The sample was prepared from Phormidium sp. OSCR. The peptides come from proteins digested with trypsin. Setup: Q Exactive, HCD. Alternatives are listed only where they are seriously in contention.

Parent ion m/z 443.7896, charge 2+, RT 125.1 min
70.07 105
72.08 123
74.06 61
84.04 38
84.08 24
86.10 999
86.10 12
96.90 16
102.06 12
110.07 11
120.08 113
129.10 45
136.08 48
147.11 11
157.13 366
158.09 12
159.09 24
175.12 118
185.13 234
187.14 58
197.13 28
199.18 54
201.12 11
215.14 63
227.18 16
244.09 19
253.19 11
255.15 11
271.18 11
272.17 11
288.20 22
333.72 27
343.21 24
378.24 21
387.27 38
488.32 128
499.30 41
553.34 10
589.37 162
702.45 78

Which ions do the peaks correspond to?
imm V at 72.08; imm T at 74.06; imm L/I at 86.10; a2+ at 157.13; y1-NH3+ at 158.09; y1+ at 175.12; b2+ at 185.13; int. LT-CO at 187.14; int. LT-H2O at 197.13; int. TV at 201.12; int. LT at 215.14; y2-NH3+ at 271.18; y2+ at 288.20; y7-H2O++ at 378.24; y3+ at 387.27; y4+ at 488.32; y5+ at 589.37; y6+ at 702.45

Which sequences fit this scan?
LALTTVLR
Estimated confidence: 99%

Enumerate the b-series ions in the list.
b2.

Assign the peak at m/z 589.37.
The annotation at m/z 589.37 is y5+, which stands for the last 5 residues (TTVLR), charge 1+.